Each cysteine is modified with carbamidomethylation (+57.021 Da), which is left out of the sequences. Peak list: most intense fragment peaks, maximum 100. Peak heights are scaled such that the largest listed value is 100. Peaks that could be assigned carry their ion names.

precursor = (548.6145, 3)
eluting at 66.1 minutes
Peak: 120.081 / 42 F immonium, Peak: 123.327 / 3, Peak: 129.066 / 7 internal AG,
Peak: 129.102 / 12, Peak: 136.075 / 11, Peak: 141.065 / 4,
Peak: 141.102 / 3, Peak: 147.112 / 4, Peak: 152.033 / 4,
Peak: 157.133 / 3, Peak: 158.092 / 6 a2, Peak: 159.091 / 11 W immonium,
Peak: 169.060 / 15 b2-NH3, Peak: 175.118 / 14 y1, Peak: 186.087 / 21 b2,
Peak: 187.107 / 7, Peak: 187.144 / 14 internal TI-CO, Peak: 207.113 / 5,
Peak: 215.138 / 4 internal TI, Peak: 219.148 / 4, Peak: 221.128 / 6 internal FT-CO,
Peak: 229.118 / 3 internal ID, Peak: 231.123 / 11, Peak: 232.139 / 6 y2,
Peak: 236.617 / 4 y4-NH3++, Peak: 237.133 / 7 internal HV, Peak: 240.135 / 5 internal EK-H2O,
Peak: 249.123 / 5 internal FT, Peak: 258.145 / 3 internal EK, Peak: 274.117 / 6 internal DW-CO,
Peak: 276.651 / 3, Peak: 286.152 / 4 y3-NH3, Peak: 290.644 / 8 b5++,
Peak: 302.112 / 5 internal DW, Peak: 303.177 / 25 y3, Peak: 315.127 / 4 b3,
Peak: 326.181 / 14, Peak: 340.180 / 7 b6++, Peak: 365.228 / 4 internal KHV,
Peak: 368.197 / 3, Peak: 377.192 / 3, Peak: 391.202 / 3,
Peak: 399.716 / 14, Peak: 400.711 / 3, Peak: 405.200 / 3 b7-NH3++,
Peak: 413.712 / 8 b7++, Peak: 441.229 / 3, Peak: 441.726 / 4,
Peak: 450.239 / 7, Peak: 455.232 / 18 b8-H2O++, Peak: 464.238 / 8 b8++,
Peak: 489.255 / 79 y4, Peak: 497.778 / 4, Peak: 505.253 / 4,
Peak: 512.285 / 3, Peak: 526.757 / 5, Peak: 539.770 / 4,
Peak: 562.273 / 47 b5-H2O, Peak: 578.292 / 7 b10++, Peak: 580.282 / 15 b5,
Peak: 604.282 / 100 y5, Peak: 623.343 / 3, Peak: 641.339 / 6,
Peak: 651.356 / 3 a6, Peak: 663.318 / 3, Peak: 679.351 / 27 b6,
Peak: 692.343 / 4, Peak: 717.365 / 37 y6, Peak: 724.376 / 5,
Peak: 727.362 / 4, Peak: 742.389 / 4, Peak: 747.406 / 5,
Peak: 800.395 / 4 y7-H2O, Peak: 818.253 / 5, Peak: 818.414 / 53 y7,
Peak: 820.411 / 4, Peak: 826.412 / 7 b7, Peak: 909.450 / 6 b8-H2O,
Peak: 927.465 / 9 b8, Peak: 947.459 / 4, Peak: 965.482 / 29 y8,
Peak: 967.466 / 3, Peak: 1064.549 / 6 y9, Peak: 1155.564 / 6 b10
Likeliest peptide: GQEKHVFTIDWAGR
Estimated confidence: 99%
Calculated mass: 1642.8216 Da
Share of listed intensity explained: 78%
Bond coverage: 11 of 13
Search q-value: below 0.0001
Species: Bacillus atrophaeus
Precursor neutral mass: 1642.822 Da
Residues whose order the peaks leave open: G1-Q2, K4-H5

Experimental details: Organism: Bacillus atrophaeus ATCC 9372. Conditions of this sample: strain: ATCC 9372; material: spores; extract: SDS-PAGE single band, trypsin digest. Cleaved with trypsin. Acquired on Q Exactive HF.